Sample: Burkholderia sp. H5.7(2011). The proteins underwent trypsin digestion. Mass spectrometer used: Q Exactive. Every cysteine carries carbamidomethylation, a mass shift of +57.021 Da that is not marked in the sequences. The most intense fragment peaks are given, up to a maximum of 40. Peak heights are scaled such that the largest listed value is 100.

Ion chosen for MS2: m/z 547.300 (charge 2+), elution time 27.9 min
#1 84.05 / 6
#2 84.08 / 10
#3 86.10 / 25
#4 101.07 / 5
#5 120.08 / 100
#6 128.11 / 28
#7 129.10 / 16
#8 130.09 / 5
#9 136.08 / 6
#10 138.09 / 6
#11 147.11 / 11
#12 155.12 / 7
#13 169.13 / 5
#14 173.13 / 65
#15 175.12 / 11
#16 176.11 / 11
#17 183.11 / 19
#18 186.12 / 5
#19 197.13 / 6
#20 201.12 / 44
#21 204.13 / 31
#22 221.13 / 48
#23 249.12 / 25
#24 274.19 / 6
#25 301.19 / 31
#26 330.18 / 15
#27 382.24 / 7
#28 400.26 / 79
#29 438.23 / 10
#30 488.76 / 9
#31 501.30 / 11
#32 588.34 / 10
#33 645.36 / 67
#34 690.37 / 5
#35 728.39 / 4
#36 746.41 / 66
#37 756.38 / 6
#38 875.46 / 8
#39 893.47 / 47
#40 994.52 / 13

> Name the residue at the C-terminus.
Lysine (K).

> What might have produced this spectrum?
VTFTGSTPVGK
Est. probability: 99%

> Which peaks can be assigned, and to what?
K-NH3 immonium 84.08
F immonium 120.08
y(1)-H2O 129.10
y(1)-NH3 130.09
y(1) 147.11
internal-PV-CO 169.13
a(2) 173.13
b(2)-H2O 183.11
y(2)-H2O 186.12
internal-PV 197.13
b(2) 201.12
y(2) 204.13
internal-TF-CO 221.13
internal-TF 249.12
b(3)-H2O 330.18
y(4)-H2O 382.24
y(4) 400.26
y(9)-H2O^2 438.23
y(10)-H2O^2 488.76
y(5) 501.30
y(6) 588.34
y(7) 645.36
y(8)-H2O 728.39
y(8) 746.41
y(9)-H2O 875.46
y(9) 893.47
y(10) 994.52

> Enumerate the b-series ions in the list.
b2.

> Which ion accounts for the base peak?
m/z 120.08 corresponds to F immonium, i.e. the immonium ion of phenylalanine.

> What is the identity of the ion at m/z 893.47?
The peak at m/z 893.47 belongs to y(9), i.e. the last 9 residues (FTGSTPVGK), charge 1+.